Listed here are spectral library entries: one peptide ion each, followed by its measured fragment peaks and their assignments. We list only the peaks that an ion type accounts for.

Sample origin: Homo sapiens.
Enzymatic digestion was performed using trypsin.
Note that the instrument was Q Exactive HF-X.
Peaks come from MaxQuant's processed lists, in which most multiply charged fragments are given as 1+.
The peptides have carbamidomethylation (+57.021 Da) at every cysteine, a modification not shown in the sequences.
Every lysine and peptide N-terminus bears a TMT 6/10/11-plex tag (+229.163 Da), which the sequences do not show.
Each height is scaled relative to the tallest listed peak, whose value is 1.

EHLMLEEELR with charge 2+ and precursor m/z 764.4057
<pre>
102.055	0.063 = Imm-E
104.053	0.035 = Imm-M
110.071	0.382 = Imm-H
112.087	0.071 = Imm-R-NH3
158.092	0.109 = y1-NH3
175.119	0.542 = y1
230.170	0.909 = whole tag
271.174	0.043 = y2-NH3
288.203	0.259 = y2
331.218	0.147 = a1
359.213	0.180 = b1
417.245	0.062 = y3
468.276	0.040 = a2
491.765	0.059 = b6^2+
496.272	0.160 = b2
546.288	0.070 = y4
609.357	0.144 = b3
740.397	0.166 = b4
755.398	0.036 = precursor-H2O^2+
788.413	0.041 = y6
853.479	0.039 = b5
919.455	0.124 = y7
982.519	0.044 = b6
1032.538	0.107 = y8
1111.563	0.047 = b7
1169.596	0.167 = y9
1527.800	1.000 = precursor
</pre>
Confidence in the match: near certain

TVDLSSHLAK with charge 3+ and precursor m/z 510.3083
<pre>
110.071	1.000 = Imm-H
185.129	0.032 = internal LA
197.103	0.039 = internal SH-CO
223.156	0.048 = internal HL-CO
225.098	0.038 = internal SH
230.170	0.178 = whole tag
251.151	0.032 = internal HL
331.218	0.043 = b1
376.276	0.171 = y1
430.287	0.037 = b2
447.313	0.534 = y2
545.314	0.324 = b3
560.398	0.310 = y3
658.398	0.096 = b4
697.456	0.064 = y4
717.435	0.024 = a5
727.419	0.065 = b5-H2O
745.430	0.169 = b5
784.489	0.014 = y5
804.468	0.058 = a6
814.452	0.160 = b6-H2O
832.463	0.180 = b6
941.526	0.067 = a7
951.507	0.030 = b7-H2O
969.521	0.031 = b7
</pre>
Confidence in the match: near certain